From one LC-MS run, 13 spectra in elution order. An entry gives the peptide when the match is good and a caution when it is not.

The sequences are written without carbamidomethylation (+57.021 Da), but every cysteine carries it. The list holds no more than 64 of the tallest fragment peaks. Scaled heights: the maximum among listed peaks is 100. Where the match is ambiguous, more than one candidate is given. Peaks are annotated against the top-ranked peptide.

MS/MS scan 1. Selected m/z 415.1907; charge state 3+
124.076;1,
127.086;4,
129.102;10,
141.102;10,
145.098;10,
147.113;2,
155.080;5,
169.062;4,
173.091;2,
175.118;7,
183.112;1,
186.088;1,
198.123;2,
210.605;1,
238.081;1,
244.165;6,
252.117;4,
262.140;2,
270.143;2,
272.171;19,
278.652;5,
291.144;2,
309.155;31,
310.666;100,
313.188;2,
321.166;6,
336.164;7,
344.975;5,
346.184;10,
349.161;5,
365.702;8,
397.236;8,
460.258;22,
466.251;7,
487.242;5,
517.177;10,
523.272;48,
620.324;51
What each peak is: 175.118 y1 +R, 272.171 y2 +P, 466.251 y4 +GH, 523.272 y5 +G, 262.140 y5^2+, 620.324 y6 +P, 310.666 y6^2+, 346.184 y7^2+ +A, 186.088 b2 +QG, 169.062 b2-NH3, 127.086 int PG-CO, 145.098 int TA-CO, 155.080 int PG, 173.091 int TA, 270.143 int TAP, 349.161 int PGGH
Candidate: QGS[Phospho]VTAPGGHPR
Posterior probability: 75%
Alternative assignments: QGSVT[Phospho]APGGHPR, probability 25%
Localization is not certain.

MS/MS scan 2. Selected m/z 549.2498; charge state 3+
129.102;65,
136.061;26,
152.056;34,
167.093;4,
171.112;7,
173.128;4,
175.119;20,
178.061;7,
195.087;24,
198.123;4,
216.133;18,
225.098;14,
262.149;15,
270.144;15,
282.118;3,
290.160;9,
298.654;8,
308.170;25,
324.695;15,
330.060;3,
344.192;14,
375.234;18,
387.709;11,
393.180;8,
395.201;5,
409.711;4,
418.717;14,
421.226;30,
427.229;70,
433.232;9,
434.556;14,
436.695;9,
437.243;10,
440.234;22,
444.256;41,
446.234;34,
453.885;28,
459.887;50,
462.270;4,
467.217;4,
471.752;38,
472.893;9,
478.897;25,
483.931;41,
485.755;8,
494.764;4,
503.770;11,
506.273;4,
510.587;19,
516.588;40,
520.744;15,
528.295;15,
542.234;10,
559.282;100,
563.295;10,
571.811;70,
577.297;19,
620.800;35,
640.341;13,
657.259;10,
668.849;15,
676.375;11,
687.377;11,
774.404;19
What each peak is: 175.119 y1 +R, 262.149 y2 +S, 375.234 y3 +I, 542.234 y4 +S[Phospho], 657.259 y5 +D, 393.180 y6^2+ +K, 436.695 y7^2+ +S, 171.112 b2 +LG, 308.170 b3 +H, 395.201 b4 +S, 444.256 y4-H3PO4, 559.282 y5-H3PO4, 687.377 y6-H3PO4, 344.192 y6-H3PO4^2+, 774.404 y7-H3PO4, 387.709 y7-H3PO4^2+, 437.243 y8-H3PO4^2+, 520.744 y9-H3PO4^2+, 620.800 y11-H3PO4^2+, 290.160 b3-H2O, 676.375 b7-H3PO4, 503.770 b10-H3PO4^2+, 516.588 precursor-H3PO4^3+, 282.118 int GHS
Candidate: LGHSLS[Phospho]VSKDS[Phospho]ISR
Posterior probability: 98%

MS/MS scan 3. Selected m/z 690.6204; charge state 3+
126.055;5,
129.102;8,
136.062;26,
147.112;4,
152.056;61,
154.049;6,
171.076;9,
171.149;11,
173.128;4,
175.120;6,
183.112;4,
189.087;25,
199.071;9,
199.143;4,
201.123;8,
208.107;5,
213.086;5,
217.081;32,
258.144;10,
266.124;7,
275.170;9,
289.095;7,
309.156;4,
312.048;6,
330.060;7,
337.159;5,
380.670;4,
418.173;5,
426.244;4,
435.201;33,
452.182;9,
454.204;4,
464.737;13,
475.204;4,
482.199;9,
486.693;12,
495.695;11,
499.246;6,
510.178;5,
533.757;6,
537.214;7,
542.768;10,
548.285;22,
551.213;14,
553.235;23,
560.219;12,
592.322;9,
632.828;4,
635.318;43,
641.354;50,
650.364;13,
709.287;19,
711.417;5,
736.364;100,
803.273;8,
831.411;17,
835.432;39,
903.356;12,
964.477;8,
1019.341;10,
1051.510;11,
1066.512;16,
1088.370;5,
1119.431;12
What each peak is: 147.112 y1 +K, 275.170 y2 +Q, 435.201 y3 +C, 548.285 y4 +L, 635.318 y5 +S, 736.364 y6 +T, 835.432 y7 +V, 964.477 y8 +E, 1051.510 y9 +S, 217.081 b2 +SE, 482.199 b5 +AGH, 553.235 b6 +A, 1019.341 b10, 510.178 b10^2+, 129.102 y1-H2O, 258.144 y2-NH3, 418.173 y3-NH3, 309.156 y5-H2O^2+, 199.071 b2-H2O, 709.287 b8-H3PO4, 1088.370 b11-H2O, 189.087 a2, 454.204 a5, 173.128 int VT-CO, 183.112 int VT-H2O, 201.123 int VT, 213.086 int PD, 266.124 int AGH, 289.095 int CQ, 337.159 int AGHA
Candidate: SEAGHASS[Phospho]PDSEVTSLCQK
Posterior probability: 80%
Alternative assignments: SEAGHAS[Phospho]SPDSEVTSLCQK, probability 15%
Localization is not certain.

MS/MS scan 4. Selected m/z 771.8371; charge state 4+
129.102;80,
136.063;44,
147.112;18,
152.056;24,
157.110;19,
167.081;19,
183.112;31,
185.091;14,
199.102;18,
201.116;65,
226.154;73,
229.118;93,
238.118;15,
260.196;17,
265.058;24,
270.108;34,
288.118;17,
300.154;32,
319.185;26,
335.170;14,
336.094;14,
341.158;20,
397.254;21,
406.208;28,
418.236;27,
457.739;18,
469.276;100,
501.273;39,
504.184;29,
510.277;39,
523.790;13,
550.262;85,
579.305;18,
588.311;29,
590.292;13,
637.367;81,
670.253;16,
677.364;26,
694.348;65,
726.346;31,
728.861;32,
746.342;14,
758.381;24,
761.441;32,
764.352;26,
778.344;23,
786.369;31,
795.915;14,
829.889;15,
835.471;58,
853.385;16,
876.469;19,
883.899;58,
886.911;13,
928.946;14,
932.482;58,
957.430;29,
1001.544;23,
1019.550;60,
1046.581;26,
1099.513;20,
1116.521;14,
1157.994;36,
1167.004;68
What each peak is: 147.112 y1 +K, 260.196 y2 +I, 397.254 y3 +H, 761.441 y6 +HNI, 876.469 y7 +D, 1046.581 y9 +GL, 523.790 y9^2+, 588.311 y10^2+ +E, 694.348 y12^2+ +PD, 229.118 b2 +LD, 300.154 b3 +A, 129.102 y1-H2O, 579.305 y10-H2O^2+, 728.861 y13-H3PO4^2+, 786.369 y14-H3PO4^2+, 829.889 y15-H3PO4^2+, 886.911 y16-H3PO4^2+, 1167.004 y21-H3PO4^2+
Candidate: LDAEPKPCSDTNSDS[Phospho]PDEGLDHNIHIK
Posterior probability: 98%

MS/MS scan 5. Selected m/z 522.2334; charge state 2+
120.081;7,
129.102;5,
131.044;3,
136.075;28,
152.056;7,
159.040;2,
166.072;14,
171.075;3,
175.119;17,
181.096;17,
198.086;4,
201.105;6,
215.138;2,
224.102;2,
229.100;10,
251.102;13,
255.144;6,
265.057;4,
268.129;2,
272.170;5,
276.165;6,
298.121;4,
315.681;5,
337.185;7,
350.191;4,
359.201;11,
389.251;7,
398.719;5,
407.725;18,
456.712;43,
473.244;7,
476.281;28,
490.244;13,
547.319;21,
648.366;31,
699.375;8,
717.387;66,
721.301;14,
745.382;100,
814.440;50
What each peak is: 175.119 y1 +R, 276.165 y2 +T, 389.251 y3 +L, 476.281 y4 +S, 547.319 y5 +A, 648.366 y6 +T, 456.712 y8^2+ +PS[Phospho], 229.100 b2 +MP, 315.681 y6-H2O^2+, 717.387 y7-H3PO4, 359.201 y7-H3PO4^2+, 814.440 y8-H3PO4, 407.725 y8-H3PO4^2+, 298.121 b3-H3PO4, 201.105 a2, 473.244 precursor-H3PO4^2+, 215.138 int LT, 265.057 int PS[Phospho]
Candidate: MPS[Phospho]TASLTR
Posterior probability: 98%

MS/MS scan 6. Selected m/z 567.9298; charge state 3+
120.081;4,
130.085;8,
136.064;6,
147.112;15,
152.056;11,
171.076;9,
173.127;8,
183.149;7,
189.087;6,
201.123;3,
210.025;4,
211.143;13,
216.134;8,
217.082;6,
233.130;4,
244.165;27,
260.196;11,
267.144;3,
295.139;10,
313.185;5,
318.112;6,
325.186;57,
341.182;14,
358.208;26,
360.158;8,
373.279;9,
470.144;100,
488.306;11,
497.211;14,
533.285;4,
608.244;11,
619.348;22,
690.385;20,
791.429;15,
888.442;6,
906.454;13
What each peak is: 147.112 y1 +K, 260.196 y2 +L, 373.279 y3 +L, 488.306 y4 +D, 619.348 y5 +M, 690.385 y6 +A, 791.429 y7 +T, 906.454 y8 +D, 216.134 b2 +KS, 608.244 b5 +S[Phospho]PQ, 130.085 y1-NH3, 888.442 y8-H2O, 318.112 int AMD, 360.158 int MDL
Candidate: KSS[Phospho]PQSTDTAMDLLK
Posterior probability: 90%

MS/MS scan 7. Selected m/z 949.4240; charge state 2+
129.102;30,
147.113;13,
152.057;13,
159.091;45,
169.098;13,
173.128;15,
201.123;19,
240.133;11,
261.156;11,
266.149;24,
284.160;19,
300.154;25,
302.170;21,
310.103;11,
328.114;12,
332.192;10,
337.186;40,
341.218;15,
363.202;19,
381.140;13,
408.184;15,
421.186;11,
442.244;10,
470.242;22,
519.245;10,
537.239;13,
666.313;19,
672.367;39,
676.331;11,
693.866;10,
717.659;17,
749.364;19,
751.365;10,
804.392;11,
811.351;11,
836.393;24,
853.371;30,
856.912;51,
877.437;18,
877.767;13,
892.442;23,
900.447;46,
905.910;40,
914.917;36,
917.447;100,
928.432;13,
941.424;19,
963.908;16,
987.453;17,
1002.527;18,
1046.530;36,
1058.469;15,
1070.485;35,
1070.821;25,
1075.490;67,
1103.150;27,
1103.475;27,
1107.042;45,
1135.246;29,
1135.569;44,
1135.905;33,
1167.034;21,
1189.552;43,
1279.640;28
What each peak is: 147.113 y1 +K, 261.156 y2 +N, 421.186 y3 +C, 1075.490 y11, 676.331 b6, 129.102 y1-H2O, 1058.469 y11-NH3
Candidate: KDIFGDM[Oxidation]GDSGGPLACNK
Posterior probability: 90%

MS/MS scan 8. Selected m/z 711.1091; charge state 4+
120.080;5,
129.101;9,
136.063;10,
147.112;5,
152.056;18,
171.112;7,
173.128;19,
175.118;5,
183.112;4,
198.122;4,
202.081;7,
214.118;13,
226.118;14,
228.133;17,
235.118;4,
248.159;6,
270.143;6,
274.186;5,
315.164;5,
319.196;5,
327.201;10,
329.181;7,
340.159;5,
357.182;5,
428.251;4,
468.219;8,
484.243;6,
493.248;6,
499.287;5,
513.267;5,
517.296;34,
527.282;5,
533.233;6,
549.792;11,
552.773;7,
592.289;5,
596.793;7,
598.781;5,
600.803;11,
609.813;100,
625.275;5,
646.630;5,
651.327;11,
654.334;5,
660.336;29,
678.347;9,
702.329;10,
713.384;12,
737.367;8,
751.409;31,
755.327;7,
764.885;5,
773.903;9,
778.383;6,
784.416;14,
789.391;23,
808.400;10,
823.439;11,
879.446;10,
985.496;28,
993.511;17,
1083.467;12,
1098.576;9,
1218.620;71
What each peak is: 147.112 y1 +K, 248.159 y2 +T, 319.196 y3 +A, 517.296 y5 +PT, 751.409 y7 +PH, 993.511 y9 +NQ, 1218.620 y11 +PQ, 609.813 y11^2+, 660.336 y12^2+ +T, 773.903 y14^2+ +NL, 823.439 y15^2+ +V, 1083.467 b10, 598.781 b11^2+ +I, 129.101 y1-H2O, 499.287 y5-H2O, 552.773 y10-NH3^2+, 600.803 y11-H2O^2+, 651.327 y12-H2O^2+, 183.112 b2-H3PO4, 270.143 b3-H3PO4, 513.267 b5-H3PO4, 713.384 b7-H3PO4, 784.416 b8-H3PO4, 985.496 b10-H3PO4, 493.248 b10-H3PO4^2+, 533.233 b10-H2O^2+, 1098.576 b11-H3PO4, 549.792 b11-H3PO4^2+, 198.122 int PQ-CO, 202.081 int SN, 214.118 int VN, 226.118 int PQ, 228.133 int NI, 235.118 int PH, 315.164 int SNI, 327.201 int NIV, 329.181 int NLT, 340.159 int PQN, 428.251 int VNLT, 468.219 int PQNQ, 702.329 int PQNQPH
Candidate: S[Phospho]ISKDSLASNIVNLTPQNQPHPTATK
Posterior probability: 85%
Alternative assignments: SIS[Phospho]KDSLASNIVNLTPQNQPHPTATK, probability 10%
Localization is not certain.

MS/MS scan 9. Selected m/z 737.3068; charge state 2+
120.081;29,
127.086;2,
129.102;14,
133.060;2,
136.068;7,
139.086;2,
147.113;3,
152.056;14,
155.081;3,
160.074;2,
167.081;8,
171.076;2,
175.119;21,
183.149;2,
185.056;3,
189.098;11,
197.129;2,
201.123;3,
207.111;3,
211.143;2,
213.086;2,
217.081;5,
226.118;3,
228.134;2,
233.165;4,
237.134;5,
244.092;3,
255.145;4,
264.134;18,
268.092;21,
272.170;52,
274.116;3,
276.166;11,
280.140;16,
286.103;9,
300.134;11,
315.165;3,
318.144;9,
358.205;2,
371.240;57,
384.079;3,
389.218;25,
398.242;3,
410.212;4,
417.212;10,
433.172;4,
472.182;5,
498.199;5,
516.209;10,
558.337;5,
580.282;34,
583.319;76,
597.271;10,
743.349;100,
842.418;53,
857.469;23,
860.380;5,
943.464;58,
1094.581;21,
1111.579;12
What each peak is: 175.119 y1 +R, 272.170 y2 +P, 371.240 y3 +V, 583.319 y5 +PD, 743.349 y6 +C, 842.418 y7 +V, 943.464 y8 +T, 217.081 b2 +DT, 384.079 b3 +S[Phospho], 255.145 y2-NH3, 580.282 y10-H3PO4^2+, 286.103 b3-H3PO4, 433.172 b4-H3PO4, 197.129 int VP, 201.123 int TV, 213.086 int PD, 472.182 int VCPD, 120.081 imm(F)
Candidate: DTS[Phospho]FTVCPDVPR
Posterior probability: 98%

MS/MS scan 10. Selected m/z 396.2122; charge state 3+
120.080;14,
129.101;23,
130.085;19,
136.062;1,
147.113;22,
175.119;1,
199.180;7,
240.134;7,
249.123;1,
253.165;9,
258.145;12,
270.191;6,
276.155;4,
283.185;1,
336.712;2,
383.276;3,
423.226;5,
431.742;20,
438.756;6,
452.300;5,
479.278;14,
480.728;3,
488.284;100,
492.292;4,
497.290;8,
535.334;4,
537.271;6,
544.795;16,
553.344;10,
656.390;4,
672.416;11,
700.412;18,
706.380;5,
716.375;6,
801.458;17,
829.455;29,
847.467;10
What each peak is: 147.113 y1 +K, 276.155 y2 +E, 423.226 y3 +F, 480.728 y7^2+, 537.271 y8^2+ +L, 383.276 b3 +ILR, 129.101 y1-H2O, 130.085 y1-NH3, 258.145 y2-H2O, 706.380 y6-H3PO4, 431.742 y7-H3PO4^2+, 488.284 y8-H3PO4^2+, 199.180 a2, 249.123 int TF, 270.191 int LR, 120.080 imm(F)
Candidate: ILRLS[Phospho]TFEK
Posterior probability: 75%
Alternative assignments: ILRLST[Phospho]FEK, probability 25%
Localization is not certain.

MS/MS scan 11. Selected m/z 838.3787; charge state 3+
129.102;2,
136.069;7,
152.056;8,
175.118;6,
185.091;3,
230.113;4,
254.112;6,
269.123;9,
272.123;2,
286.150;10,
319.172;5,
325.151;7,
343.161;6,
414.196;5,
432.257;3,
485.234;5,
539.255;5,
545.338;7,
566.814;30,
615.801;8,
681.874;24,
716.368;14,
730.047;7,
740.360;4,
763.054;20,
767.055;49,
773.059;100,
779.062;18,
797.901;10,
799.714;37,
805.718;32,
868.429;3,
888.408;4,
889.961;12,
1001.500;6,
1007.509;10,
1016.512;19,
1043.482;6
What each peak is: 175.118 y1 +R, 319.172 y3 +GS, 432.257 y4 +L, 545.338 y5 +L, 615.801 y10^2+, 286.150 b2 +ER, 566.814 y10-H3PO4^2+, 716.368 y13-H3PO4^2+, 797.901 y14-H3PO4^2+, 889.961 y16-H3PO4^2+, 269.123 b2-NH3, 539.255 b5-H3PO4, 805.718 precursor-H3PO4^3+
Candidate: ERPSS[Phospho]AIYPSDSFRQS[Phospho]LLGSR
Posterior probability: 40%
Alternative assignments: ERPSS[Phospho]AIYPSDS[Phospho]FRQSLLGSR, probability 25%; ERPS[Phospho]SAIYPSDSFRQS[Phospho]LLGSR, probability 10%; ERPS[Phospho]SAIYPSDS[Phospho]FRQSLLGSR, probability 10%
Localization is not certain.

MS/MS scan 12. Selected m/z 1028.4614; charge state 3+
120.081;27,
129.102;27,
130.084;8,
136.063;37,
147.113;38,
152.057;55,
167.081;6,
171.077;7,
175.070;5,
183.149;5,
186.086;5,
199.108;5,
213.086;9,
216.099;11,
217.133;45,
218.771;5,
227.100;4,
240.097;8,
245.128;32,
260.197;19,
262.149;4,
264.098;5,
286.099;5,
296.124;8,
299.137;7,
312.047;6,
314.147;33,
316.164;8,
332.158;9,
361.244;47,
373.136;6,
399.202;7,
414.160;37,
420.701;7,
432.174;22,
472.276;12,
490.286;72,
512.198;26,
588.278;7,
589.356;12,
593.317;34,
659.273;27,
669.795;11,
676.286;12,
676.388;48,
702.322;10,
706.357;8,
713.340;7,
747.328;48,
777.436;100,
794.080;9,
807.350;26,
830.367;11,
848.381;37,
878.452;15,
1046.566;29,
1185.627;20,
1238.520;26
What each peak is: 147.113 y1 +K, 260.197 y2 +L, 361.244 y3 +T, 490.286 y4 +E, 589.356 y5 +V, 676.388 y6 +S, 777.436 y7 +T, 216.099 b2 +QS, 432.174 b4 +TD, 676.286 b6 +PF, 747.328 b7 +A, 848.381 b8 +T, 1238.520 b12, 129.102 y1-H2O, 130.084 y1-NH3, 472.276 y4-H2O, 1046.566 y10-H3PO4, 713.340 y13-H2O^2+, 299.137 b3-H2O, 414.160 b4-H2O, 512.198 b5-NH3, 659.273 b6-NH3, 830.367 b8-H2O, 175.070 int SS, 186.086 int AN, 213.086 int DP, 217.133 int PF-CO, 245.128 int PF, 316.164 int PFA, 332.158 int PFS, 588.278 int PFSAAN, 120.081 imm(F)
Candidate: QSTDPFATSSTDPFSAANNSS[Phospho]ITSVETLK
Posterior probability: 55%
Alternative assignments: QSTDPFATSSTDPFSAANNS[Phospho]SITSVETLK, probability 45%
Localization is not certain.

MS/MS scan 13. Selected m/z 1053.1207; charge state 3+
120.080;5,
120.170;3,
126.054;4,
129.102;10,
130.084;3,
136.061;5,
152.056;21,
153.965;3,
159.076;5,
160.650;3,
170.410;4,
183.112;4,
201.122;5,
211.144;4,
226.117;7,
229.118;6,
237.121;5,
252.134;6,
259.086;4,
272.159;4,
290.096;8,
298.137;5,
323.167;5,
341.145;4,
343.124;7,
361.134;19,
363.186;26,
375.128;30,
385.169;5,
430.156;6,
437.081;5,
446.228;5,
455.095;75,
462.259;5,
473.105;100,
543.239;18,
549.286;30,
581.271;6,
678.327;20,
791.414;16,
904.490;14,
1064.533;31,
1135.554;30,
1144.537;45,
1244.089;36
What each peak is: 363.186 y3 +SEK, 462.259 y4 +V, 549.286 y5 +S, 678.327 y6 +E, 791.414 y7 +L, 904.490 y8 +I, 1064.533 y9 +C, 1135.554 y10 +A, 159.076 b2 +AS, 361.134 b4 +SD, 129.102 y1-H2O, 343.124 b4-H2O, 543.239 b6-H3PO4, 272.159 int IAS, 290.096 int SSD
Candidate: ASSDLS[Phospho]IASSEEDKLS[Phospho]QNACILESVSEK
Posterior probability: 25%
Alternative assignments: ASSDLSIAS[Phospho]SEEDKLS[Phospho]QNACILESVSEK, probability 20%; ASSDLSIASS[Phospho]EEDKLS[Phospho]QNACILESVSEK, probability 15%; ASSDLS[Phospho]IAS[Phospho]SEEDKLSQNACILESVSEK, probability 10%
Localization is not certain.

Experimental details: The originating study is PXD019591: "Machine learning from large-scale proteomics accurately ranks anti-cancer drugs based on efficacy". Species of origin: Homo sapiens. Conditions of this sample: material: cancer cell line. Proteins were subjected to digestion with trypsin. Spectrometer: Q Exactive Plus.